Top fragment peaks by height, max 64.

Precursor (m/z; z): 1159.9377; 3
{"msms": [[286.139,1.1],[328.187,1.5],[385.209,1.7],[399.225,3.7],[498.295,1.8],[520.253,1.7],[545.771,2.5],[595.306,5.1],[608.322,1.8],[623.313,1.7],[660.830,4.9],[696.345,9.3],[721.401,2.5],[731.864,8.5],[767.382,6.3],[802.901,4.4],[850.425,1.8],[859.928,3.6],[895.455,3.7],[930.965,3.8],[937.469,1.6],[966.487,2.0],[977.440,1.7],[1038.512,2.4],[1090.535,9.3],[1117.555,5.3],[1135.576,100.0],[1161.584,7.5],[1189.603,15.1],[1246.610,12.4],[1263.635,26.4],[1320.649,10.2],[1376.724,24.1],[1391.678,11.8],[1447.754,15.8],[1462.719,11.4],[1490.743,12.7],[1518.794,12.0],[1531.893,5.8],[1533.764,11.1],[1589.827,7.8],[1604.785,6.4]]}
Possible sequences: {"VLDAVPPSTHPMTQLVMAAAALQPTSELAQAYR": "90%"}
Elemental formula: C153H249N41O47S2; Theoretical neutral mass: 3476.7796 Da; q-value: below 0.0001; From protein: Citrate synthase (BN1205_015900, B9Q5A3); Residues: 246-278; Species: Toxoplasma gondii; Observed mass: 3476.791 Da; Stretches of unproven order: V1-D3, P6-M12, T13-A18, S26-E27, A29-R33
Identified fragments: internal-DAV (286.139) | b3 (328.187) | b4 (399.225) | b5 (498.295) | y4-NH3 (520.253) | y5 (608.322) | b12++ (623.313) | y6 (721.401) | y8 (937.469) | y9 (1038.512) | y10-H2O (1117.555) | y10 (1135.576) | y11-NH3 (1246.610) | y11 (1263.635) | y12 (1376.724) | y13 (1447.754) | y28++ (1490.743) | y14 (1518.794) | y15 (1589.827)

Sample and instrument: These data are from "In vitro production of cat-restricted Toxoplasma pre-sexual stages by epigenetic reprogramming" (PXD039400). Organisms in this study: Homo sapiens and Toxoplasma gondii RH. Sample details: strain: RH AP2XII-1 mAID / AP2XI-2 mAID; material: infected human foreskin fibroblast cells; genotype: AP2XII-1 and AP2XI-2 conditional double knockdown (auxin-inducible degron); treatment: indole-3-acetic acid (AP2 depletion); time: 48 h; medium: DMEM with 10% fetal bovine serum. Proteolytic enzyme: trypsin. Acquired on Q Exactive HF.